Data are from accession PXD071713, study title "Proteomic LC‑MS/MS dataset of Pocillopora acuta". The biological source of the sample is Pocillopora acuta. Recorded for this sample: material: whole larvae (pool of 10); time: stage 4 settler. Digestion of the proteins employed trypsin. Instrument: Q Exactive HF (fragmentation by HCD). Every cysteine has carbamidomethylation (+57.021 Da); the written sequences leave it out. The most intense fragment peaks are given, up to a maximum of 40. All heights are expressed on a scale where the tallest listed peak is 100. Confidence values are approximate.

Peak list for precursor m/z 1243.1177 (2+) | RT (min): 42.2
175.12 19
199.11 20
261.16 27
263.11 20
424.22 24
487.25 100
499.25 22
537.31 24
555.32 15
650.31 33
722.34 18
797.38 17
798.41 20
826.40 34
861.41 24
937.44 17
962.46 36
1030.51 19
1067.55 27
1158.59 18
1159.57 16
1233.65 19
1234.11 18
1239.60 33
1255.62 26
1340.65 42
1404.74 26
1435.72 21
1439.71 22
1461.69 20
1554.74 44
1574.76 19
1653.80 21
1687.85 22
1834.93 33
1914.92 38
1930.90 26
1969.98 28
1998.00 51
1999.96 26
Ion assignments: -
Leading candidate: no confident match
Neutral mass: 2484.221 Da